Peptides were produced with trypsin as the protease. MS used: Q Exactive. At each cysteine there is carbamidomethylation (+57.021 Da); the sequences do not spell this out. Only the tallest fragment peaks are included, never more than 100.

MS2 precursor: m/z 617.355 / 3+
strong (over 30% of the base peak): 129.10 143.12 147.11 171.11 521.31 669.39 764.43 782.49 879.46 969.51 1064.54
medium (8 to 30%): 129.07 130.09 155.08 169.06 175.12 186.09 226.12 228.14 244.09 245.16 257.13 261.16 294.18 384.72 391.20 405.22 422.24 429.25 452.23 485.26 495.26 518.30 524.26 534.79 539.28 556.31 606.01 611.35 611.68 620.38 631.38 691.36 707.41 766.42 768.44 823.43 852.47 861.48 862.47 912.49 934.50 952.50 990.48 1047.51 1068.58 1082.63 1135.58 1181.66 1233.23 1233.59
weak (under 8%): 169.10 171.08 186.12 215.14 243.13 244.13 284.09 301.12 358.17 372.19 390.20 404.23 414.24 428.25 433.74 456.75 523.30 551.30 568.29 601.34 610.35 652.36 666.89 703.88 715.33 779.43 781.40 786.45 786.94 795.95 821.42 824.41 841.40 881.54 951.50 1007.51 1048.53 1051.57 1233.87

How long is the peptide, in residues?
It contains 17 residues.

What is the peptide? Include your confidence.
KGLEQLLVGGSHLKENK
Match confidence: very strong, 99%

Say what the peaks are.
129.10 = y1-18 | 130.09 = y1-17 | 147.11 = y1 | 169.10 = b2-17 | 186.12 = b2 | 244.13 = y2-17 | 261.16 = y2 | 372.19 = y3-18 | 384.72 = y6^2 | 390.20 = y3 | 428.25 = b4 | 456.75 = y8^2 | 485.26 = y9^2 | 518.30 = y4 | 534.79 = y10^2 | 539.28 = b5-17 | 556.31 = b5 | 601.34 = b12-18^2 | 611.35 = parent-18^3 | 611.68 = parent-17^3 | 631.38 = y5 | 652.36 = b6-17 | 666.89 = b13^2 | 669.39 = b6 | 768.44 = y6 | 782.49 = b7 | 786.45 = b15-18^2 | 786.94 = b15-17^2 | 852.47 = b16^2 | 861.48 = y16^2 | 881.54 = b8 | 912.49 = y8 | 951.50 = y9-18 | 952.50 = y9-17 | 969.51 = y9 | 1068.58 = y10 | 1082.63 = b11 | 1181.66 = y11
Another precursor seems to contribute: VAGQDGSVVQFK, charge 2, m/z 617.83; its peaks: 171.11 = b2 | 228.14 = b3 | 294.18 = y2 | 422.24 = y3 | 521.31 = y4 | 620.38 = y5 | 707.41 = y6 | 764.43 = y7 | 879.46 = y8 | 1007.51 = y9 | 1064.54 = y10 | 1135.58 = y11